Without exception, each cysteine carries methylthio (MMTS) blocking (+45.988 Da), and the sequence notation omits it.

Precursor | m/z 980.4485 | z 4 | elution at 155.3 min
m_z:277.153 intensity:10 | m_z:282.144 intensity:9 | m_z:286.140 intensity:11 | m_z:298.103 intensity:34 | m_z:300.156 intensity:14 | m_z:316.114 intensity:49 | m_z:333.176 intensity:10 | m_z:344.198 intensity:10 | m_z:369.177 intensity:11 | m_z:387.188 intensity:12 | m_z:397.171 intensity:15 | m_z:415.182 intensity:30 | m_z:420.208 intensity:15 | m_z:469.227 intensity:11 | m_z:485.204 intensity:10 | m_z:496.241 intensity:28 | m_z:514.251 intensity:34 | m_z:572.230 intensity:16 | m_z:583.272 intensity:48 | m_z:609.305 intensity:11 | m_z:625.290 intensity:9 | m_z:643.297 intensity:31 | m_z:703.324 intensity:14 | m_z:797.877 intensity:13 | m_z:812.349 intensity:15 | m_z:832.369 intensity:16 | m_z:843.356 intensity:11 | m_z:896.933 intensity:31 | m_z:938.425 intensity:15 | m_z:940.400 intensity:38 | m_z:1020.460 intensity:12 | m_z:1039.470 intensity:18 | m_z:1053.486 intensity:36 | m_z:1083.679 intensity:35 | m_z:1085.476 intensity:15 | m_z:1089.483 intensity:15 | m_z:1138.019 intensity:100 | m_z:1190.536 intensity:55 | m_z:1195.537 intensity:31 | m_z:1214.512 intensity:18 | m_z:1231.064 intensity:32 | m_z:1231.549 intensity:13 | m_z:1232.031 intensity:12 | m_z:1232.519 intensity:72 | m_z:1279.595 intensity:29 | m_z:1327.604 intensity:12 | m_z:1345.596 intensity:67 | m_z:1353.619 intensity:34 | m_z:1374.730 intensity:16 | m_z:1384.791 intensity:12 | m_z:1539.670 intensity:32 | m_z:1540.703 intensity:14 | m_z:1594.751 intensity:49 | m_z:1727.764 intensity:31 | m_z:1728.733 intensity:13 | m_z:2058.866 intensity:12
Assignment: EGEVVESGTQSELLADPTTTFSTWYHLQNDYSDAK (0.99)
Modifications: none
Elemental formula: C171H252N42O64
Theoretical neutral mass: 3917.7756 Da
Explained intensity: 69%
Bonds covered: 20 of 34
Protein: Alpha-factor-transporting ATPase (STE6, P12866)
Location: 578-612
Measured neutral mass: 3917.765 Da
Stretches of unproven order: E1-E3, S7-E12, T18-F21, S22-T23, N29-D30, D33-K35
Peak annotations: 286.140 -> internal GEV; 298.103 -> b3-H2O; 300.156 -> internal LAD; 316.114 -> b3; 333.176 -> y3; 387.188 -> a4; 397.171 -> b4-H2O; 415.182 -> b4; 420.208 -> y4; 496.241 -> b5-H2O; 514.251 -> b5; 583.272 -> y5; 625.290 -> b6-H2O; 643.297 -> b6; 812.349 -> y7; 940.400 -> y8; 1053.486 -> y9; 1085.476 -> b11-H2O; 1089.483 -> y18²⁺; 1138.019 -> y19²⁺; 1190.536 -> y10; 1195.537 -> y20²⁺; 1214.512 -> b12-H2O; 1231.064 -> y21²⁺; 1232.519 -> b12; 1327.604 -> b13-H2O; 1345.596 -> b13; 1353.619 -> y11; 1539.670 -> y12; 1727.764 -> y14

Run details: Origin (species): Saccharomyces cerevisiae. The sample: material: whole cell lysate, affinity pulldown eluate; medium: YPD; time: mid-exponential phase. Proteolytic enzyme: trypsin. MS instrument: Q Exactive.